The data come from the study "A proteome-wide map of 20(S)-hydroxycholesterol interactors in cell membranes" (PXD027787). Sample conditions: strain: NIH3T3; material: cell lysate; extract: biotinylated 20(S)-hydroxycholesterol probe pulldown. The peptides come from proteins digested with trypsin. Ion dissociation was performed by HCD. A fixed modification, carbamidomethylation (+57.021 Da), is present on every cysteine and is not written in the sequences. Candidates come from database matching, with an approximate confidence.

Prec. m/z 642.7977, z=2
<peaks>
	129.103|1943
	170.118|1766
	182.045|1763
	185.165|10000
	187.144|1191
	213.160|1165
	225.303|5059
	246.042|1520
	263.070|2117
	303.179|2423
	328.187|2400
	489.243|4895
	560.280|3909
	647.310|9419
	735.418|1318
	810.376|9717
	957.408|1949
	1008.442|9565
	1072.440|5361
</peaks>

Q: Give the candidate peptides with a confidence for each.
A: LVDM(ox)YSAGEQR (99%)

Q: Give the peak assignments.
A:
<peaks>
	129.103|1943 none
	170.118|1766 none
	182.045|1763 none
	185.165|10000 a2
	187.144|1191 none
	213.160|1165 b2
	225.303|5059 none
	246.042|1520 none
	263.070|2117 DM(ox) internal
	303.179|2423 y2
	328.187|2400 b3
	489.243|4895 y4
	560.280|3909 y5
	647.310|9419 y6
	735.418|1318 none
	810.376|9717 y7
	957.408|1949 y8
	1008.442|9565 y9-CH4SO
	1072.440|5361 y9
</peaks>

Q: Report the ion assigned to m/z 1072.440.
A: m/z 1072.440 represents y9, namely the last 9 residues (DMYSAGEQR), charge 1+.

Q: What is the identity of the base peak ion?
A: The peak at m/z 185.165 is assigned to a2, which represents the first 2 residues (LV), charge 1+, minus CO.

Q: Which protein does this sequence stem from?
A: Matrix remodeling-associated protein 8 (Mxra8, Q9DBV4), residues 87 to 97.

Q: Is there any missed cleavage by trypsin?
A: No.